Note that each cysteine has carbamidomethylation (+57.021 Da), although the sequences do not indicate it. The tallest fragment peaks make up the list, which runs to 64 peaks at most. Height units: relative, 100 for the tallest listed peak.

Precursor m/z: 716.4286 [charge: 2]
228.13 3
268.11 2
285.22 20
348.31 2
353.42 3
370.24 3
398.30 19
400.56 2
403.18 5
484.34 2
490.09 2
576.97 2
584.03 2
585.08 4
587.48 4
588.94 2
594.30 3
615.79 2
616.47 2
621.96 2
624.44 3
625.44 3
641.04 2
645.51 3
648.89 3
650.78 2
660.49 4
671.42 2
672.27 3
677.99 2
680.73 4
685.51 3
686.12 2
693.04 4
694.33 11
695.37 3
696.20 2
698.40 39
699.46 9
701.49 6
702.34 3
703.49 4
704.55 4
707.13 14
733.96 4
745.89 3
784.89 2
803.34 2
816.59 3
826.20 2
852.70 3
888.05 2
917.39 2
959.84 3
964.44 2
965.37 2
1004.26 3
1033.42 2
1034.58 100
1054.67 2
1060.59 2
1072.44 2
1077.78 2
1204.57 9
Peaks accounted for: y6 at 624.44, y10 at 1034.58, y12 at 1204.57, b2 at 228.13, b3 at 285.22, b4 at 398.30, b6 at 594.30, b11 at 1077.78, b3-NH3 at 268.11, a4 at 370.24
Leading candidate: NLGIPVITVLGDSK(+6) - high
Mods: a heavy SILAC label on K14
Protein: Cytoskeleton-associated protein 5 (Ckap5, A2AGT5)
Residues: 941-954
Organism: Mus musculus
Measured neutral mass: 1430.843 Da

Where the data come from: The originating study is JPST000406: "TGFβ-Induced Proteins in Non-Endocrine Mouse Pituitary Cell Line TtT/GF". The sample was sourced from Mus musculus. The sample: strain: TtT/GF; material: cultured cells; silac mix: vehicle (light) and SB431542 TGFβ receptor I inhibitor (heavy); fraction: fraction 8. For digestion, trypsin was used. Run on LTQ Orbitrap. The fragment scans are low resolution (about ±0.5 m/z).